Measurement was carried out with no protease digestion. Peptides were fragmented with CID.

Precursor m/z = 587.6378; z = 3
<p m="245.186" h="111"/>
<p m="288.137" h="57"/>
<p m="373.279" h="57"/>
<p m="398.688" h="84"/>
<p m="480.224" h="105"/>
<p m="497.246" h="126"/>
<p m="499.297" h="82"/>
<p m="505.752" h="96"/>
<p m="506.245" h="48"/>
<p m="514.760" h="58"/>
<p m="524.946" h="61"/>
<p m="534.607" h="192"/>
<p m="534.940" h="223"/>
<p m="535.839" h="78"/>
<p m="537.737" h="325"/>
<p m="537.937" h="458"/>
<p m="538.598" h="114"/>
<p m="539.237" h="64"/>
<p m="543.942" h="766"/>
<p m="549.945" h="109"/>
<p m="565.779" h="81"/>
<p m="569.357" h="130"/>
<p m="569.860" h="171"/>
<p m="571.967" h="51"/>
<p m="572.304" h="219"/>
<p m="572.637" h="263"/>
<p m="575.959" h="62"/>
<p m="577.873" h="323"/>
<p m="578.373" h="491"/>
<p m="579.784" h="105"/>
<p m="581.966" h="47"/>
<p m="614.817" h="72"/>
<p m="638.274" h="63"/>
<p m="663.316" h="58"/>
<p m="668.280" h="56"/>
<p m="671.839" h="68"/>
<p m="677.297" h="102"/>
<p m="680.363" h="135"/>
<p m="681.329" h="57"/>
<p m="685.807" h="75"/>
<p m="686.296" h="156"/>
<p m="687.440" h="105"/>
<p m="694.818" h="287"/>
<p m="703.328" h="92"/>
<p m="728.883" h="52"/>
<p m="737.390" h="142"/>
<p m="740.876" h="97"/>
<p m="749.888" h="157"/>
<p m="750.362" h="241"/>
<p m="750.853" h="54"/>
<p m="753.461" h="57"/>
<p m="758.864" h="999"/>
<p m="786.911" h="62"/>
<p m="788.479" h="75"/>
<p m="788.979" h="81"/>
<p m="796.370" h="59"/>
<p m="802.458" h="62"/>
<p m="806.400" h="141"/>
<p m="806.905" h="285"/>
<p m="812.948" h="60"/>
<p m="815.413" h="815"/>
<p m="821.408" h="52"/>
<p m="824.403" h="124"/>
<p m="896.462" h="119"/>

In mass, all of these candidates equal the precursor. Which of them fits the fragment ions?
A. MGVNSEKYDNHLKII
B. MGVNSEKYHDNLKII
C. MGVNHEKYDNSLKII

Choice C (MGVNHEKYDNSLKII).

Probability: 99%
Peak assignments: y2 at 245.186, b3 at 288.137, y3 at 373.279, b7 2+ at 398.688, b8 2+ at 480.224, y13 3+ at 524.946, b9 2+ at 537.737, b5 at 539.237, p-NH3 3+ at 581.966, b11 2+ at 638.274, b6 at 668.280, y11 2+ at 680.363, b12-H2O 2+ at 685.807, b12-NH3 2+ at 686.296, y6 at 687.440, b12 2+ at 694.818, y12-NH3 2+ at 728.883, y12 2+ at 737.390, b13-NH3 2+ at 750.362, b13 2+ at 758.864, y13 2+ at 786.911, b7 at 796.370, y7 at 802.458, b14-H2O 2+ at 806.400, b14-NH3 2+ at 806.905, b14 2+ at 815.413